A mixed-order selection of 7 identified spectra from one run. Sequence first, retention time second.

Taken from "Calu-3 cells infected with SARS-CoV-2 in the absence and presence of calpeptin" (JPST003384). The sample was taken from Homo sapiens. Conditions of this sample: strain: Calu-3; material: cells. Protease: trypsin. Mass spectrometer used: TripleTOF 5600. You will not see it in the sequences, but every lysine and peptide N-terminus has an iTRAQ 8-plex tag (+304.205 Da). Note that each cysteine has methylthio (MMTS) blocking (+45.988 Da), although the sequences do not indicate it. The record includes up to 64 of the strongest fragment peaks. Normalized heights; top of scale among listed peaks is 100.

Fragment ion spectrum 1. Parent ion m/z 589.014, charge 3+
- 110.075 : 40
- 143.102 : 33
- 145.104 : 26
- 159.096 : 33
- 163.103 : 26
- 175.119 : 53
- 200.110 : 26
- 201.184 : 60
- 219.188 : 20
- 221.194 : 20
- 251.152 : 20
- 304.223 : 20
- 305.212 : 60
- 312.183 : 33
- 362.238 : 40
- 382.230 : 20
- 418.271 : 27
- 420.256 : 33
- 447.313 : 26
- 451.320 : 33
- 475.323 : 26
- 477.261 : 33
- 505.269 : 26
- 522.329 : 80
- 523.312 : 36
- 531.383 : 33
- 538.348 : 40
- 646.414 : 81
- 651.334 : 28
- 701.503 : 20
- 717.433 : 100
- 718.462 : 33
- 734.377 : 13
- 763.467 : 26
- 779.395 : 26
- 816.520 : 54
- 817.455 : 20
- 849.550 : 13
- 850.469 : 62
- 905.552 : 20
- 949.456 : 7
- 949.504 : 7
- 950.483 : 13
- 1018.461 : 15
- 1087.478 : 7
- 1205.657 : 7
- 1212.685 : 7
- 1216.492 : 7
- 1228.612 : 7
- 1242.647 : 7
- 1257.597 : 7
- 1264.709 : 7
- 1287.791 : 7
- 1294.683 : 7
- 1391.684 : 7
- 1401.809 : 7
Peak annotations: 175.12 -> y(1) | 312.18 -> y(2) | 850.47 -> y(7) | 949.50 -> y(8) | 531.38 -> b(2) | 646.41 -> b(3) | 717.43 -> b(4) | 816.52 -> b(5) | 110.08 -> Imm-H | 305.21 -> intact tag
Best hit: ILDAVVAQEPLHR - firm
RT (min): 48.8

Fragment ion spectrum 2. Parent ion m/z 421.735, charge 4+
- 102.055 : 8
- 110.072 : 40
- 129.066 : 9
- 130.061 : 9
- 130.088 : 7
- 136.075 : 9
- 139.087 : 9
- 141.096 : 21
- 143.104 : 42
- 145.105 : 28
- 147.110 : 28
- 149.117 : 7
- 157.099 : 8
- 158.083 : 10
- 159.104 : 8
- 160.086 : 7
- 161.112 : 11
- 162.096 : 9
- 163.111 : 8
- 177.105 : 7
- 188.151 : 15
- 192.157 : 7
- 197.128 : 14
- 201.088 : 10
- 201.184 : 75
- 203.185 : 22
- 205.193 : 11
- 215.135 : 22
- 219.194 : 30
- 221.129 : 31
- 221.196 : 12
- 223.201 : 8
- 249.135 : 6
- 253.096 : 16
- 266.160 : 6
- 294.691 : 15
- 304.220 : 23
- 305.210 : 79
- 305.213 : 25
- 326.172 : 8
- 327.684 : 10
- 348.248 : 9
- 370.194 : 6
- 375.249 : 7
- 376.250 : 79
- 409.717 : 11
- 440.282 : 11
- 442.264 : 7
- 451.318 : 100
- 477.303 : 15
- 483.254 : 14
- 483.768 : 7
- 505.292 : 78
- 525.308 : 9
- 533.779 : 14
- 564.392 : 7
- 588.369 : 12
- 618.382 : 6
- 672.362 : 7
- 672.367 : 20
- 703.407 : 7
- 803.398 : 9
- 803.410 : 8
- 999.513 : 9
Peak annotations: 451.32 -> y(1) | 588.37 -> y(2) | 294.69 -> y(2)++ | 703.41 -> y(3) | 409.72 -> y(4)++ | 483.25 -> y(5)++ | 533.78 -> y(6)++ | 376.25 -> b(1) | 505.29 -> b(2) | 618.38 -> b(3) | 348.25 -> a(1) | 477.30 -> a(2) | 102.06 -> Imm-E | 110.07 -> Imm-H | 305.21 -> intact tag
Best hit: AEITFDDHK - firm
RT (min): 33.4

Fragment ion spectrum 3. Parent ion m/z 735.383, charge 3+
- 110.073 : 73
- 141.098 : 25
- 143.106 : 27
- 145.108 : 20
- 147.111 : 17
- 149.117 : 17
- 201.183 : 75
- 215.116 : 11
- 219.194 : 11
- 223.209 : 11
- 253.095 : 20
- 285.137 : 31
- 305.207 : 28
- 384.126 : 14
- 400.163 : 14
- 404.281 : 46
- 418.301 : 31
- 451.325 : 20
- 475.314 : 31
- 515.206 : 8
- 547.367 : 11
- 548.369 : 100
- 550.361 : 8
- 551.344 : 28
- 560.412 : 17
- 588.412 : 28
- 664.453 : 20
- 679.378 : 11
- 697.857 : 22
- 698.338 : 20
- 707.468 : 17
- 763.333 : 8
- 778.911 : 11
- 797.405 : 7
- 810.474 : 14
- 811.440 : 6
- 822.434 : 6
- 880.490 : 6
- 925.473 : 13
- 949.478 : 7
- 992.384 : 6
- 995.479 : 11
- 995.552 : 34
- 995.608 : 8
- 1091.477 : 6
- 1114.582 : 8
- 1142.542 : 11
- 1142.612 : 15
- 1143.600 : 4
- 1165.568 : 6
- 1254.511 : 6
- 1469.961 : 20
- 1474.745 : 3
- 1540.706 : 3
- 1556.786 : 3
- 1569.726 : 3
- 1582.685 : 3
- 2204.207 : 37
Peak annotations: 451.33 -> y(1) | 548.37 -> y(2) | 925.47 -> y(5) | 1540.71 -> y(10) | 404.28 -> b(1) | 551.34 -> b(2) | 995.55 -> b(6) | 1142.61 -> b(7) | 697.86 -> b(9)++ | 400.16 -> internal-DFH | 110.07 -> Imm-H
Best hit: VFITDDFHDMMPK - firm
RT (min): 50.5

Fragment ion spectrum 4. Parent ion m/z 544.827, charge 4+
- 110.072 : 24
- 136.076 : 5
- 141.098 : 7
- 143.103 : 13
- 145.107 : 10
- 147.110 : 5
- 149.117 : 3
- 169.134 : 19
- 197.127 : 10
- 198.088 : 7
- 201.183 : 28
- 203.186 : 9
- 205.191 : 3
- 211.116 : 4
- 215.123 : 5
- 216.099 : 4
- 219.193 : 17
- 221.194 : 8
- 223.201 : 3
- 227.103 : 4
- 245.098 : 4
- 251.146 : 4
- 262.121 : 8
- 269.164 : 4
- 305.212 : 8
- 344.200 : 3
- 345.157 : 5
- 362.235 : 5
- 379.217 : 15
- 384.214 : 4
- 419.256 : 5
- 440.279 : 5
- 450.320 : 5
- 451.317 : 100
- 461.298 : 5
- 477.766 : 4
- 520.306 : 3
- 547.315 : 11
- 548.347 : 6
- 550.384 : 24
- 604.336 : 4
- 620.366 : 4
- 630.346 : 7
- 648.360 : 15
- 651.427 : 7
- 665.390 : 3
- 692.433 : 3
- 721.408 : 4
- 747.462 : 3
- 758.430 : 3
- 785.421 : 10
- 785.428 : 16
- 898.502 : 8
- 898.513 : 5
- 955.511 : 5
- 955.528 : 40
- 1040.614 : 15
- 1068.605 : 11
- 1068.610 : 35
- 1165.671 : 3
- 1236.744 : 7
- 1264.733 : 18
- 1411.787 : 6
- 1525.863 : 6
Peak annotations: 451.32 -> y(1) | 550.38 -> y(2) | 651.43 -> y(3) | 362.24 -> b(1) | 419.26 -> b(2) | 547.32 -> b(3) | 648.36 -> b(4) | 785.42 -> b(5) | 898.50 -> b(6) | 955.53 -> b(7) | 1068.61 -> b(8) | 1165.67 -> b(9) | 1264.73 -> b(10) | 1411.79 -> b(11) | 1525.86 -> b(12) | 747.46 -> y(4)-H2O | 630.35 -> b(4)-H2O | 384.21 -> b(5)-H2O++ | 620.37 -> a(4) | 1040.61 -> a(8) | 1236.74 -> a(10) | 169.13 -> internal-PV-CO | 197.13 -> internal-PV | 198.09 -> internal-NT-H2O | 216.10 -> internal-NT | 262.12 -> internal-FN | 110.07 -> Imm-H | 305.21 -> intact tag
Best hit: GGQTHLGLPVFNTVK - good
RT (min): 43.7

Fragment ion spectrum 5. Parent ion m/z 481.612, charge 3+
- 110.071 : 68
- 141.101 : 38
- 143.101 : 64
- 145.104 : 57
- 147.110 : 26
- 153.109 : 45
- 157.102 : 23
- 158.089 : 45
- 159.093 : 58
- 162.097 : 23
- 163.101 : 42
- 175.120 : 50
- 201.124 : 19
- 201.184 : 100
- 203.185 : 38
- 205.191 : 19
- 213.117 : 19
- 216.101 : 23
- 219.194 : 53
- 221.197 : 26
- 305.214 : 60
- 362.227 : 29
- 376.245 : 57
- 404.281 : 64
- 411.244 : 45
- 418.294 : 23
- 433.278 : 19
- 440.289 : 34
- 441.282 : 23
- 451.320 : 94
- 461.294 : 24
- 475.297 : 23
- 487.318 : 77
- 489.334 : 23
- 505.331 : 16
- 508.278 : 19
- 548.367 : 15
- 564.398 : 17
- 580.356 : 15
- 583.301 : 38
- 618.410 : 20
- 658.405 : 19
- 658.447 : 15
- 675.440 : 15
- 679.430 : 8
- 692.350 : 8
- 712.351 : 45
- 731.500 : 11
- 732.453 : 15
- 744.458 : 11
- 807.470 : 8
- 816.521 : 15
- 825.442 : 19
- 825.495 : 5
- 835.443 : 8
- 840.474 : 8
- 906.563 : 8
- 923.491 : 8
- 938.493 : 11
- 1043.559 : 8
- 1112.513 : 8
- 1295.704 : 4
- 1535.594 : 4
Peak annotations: 175.12 -> y(1) | 411.24 -> y(3) | 583.30 -> y(5) | 712.35 -> y(6) | 938.49 -> y(8) | 404.28 -> b(1) | 505.33 -> b(2) | 618.41 -> b(3) | 731.50 -> b(4) | 487.32 -> b(2)-H2O | 110.07 -> Imm-H | 305.21 -> intact tag
Best hit: VTLLEGDHVR - firm
RT (min): 37.9

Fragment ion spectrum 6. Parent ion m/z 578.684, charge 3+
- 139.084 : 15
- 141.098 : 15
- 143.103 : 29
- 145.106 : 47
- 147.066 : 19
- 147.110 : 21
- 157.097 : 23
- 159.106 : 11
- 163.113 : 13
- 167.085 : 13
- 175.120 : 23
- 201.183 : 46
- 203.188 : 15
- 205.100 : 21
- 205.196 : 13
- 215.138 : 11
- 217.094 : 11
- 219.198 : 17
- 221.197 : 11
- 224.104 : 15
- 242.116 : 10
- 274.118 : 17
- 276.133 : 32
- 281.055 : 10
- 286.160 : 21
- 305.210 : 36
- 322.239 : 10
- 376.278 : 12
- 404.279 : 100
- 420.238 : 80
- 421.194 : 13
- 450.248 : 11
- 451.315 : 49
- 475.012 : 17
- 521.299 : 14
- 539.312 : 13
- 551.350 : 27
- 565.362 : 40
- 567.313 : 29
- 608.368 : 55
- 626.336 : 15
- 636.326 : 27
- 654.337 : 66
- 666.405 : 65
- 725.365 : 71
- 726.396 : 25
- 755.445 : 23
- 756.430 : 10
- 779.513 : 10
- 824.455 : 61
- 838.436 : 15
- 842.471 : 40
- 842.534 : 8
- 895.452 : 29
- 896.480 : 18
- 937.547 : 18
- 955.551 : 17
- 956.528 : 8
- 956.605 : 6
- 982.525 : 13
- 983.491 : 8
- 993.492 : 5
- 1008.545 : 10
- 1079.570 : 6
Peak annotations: 451.32 -> y(1) | 565.36 -> y(2) | 666.41 -> y(3) | 404.28 -> b(1) | 551.35 -> b(2) | 608.37 -> b(3) | 755.45 -> b(4) | 842.47 -> b(5) | 955.55 -> b(6) | 824.46 -> b(5)-H2O | 937.55 -> b(6)-H2O | 305.21 -> intact tag
Best hit: VFGFSLITNK - firm
RT (min): 53.7

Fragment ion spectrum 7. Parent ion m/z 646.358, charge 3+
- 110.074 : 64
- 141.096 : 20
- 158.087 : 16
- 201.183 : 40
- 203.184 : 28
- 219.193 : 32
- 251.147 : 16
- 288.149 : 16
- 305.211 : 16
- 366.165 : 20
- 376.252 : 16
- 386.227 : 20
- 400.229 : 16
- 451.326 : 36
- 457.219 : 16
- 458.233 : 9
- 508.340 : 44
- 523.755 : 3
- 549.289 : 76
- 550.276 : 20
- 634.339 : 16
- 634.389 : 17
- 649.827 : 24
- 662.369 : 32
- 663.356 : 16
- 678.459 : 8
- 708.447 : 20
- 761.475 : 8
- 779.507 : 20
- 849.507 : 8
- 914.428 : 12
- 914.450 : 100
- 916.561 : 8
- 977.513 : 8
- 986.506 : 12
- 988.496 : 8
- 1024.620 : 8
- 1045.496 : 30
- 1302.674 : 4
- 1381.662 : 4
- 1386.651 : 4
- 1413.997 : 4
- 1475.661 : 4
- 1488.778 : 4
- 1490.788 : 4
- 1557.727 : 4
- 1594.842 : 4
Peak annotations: 451.33 -> y(1) | 508.34 -> y(2) | 708.45 -> y(4) | 779.51 -> y(5) | 549.29 -> b(2) | 662.37 -> b(3) | 914.45 -> b(5) | 1045.50 -> b(6) | 761.48 -> y(5)-H2O | 649.83 -> b(9)-H2O++ | 110.07 -> Imm-H | 305.21 -> intact tag
Best hit: EDLHDMLASLGK - firm
RT (min): 49.5